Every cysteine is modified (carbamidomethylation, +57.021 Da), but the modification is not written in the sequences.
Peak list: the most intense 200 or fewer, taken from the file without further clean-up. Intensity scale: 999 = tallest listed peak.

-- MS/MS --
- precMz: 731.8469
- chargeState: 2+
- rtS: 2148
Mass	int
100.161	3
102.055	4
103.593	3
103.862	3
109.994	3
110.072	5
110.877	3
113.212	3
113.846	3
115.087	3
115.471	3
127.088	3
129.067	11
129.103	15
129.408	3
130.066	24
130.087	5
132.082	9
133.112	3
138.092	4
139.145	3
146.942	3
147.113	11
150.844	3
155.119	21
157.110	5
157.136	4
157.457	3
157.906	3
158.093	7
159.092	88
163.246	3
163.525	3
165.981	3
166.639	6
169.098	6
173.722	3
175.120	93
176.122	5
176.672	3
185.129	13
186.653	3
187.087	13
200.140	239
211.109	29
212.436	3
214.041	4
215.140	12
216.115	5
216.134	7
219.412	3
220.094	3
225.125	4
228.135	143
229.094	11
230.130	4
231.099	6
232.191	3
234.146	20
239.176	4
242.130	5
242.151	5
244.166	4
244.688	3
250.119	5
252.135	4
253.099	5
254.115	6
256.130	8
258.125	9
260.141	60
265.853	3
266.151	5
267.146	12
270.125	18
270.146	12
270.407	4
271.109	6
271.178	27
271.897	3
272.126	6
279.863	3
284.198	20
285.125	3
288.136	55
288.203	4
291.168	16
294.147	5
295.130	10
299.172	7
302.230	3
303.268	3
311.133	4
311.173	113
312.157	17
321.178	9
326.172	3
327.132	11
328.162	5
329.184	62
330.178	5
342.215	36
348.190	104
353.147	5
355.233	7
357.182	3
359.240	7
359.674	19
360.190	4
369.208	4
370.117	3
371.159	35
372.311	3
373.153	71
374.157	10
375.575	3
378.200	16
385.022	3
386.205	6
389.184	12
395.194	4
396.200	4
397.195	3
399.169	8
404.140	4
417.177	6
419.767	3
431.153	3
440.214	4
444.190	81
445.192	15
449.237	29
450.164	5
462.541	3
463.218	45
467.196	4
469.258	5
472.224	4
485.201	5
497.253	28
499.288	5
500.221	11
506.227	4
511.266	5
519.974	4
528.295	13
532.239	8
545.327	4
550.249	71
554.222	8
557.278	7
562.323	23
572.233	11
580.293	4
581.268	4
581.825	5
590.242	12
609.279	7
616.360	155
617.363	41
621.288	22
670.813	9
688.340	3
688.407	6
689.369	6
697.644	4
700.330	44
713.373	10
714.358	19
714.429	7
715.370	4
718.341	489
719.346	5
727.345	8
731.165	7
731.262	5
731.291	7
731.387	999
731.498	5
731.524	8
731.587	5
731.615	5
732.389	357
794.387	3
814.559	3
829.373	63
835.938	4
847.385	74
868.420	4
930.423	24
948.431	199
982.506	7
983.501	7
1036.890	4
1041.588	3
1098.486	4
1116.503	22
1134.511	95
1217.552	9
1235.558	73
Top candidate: NLTWTEPASDGGSK [confident]
Chemical formula: C62H95N17O24
Theoretical neutral mass: 1461.6736 Da
Precursor error: +3.9 ppm
Share of listed intensity explained: 47%
Cleavages seen: 12 of 13
From protein: Titin (TTN, Q8WZ42)
Identified fragments:
102.055,imm(E)
129.103,y1-H2O
130.087,y1-NH3
147.113,y1
159.092,imm(W)
169.098,PA internal
200.140,a2
211.109,b2-NH3
215.140,LT internal
216.134,y2-H2O
228.135,b2
231.099,TE internal
234.146,y2
256.130,PAS internal
260.141,TW-CO internal
270.125,TW-H2O internal
288.136,TW internal
291.168,y3
311.173,b3-H2O
312.157,b3-NH3
329.184,b3
330.178,y4-H2O
348.190,y4
359.674,y8²⁺
371.159,PASD internal
389.184,TWT internal
399.169,WTE-H2O internal
417.177,WTE internal
463.218,y5
485.201,PASDGG internal
497.253,b4-H2O
532.239,y6-H2O
550.249,y6
609.279,y12-H2O²⁺
621.288,y7
700.330,y8-H2O
718.341,y8
719.346,y8 iso1
727.345,b6-H2O
829.373,y9-H2O
847.385,y9
930.423,y10-H2O
948.431,y10
1098.486,b10-NH3
1116.503,y11-H2O
1134.511,y11
1217.552,y12-H2O
1235.558,y12

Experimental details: The sample originates from Homo sapiens. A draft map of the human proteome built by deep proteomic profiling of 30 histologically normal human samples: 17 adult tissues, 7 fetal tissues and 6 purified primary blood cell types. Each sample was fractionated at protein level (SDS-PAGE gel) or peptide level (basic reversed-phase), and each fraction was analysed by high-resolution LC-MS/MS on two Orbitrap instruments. Sample conditions: clinical group: histologically normal; time: adult; material: heart; extract: basic reversed-phase peptide fractionation; method: basic reversed-phase fractionation, LTQ Orbitrap Velos; fraction: 20. Fragmentation: HCD.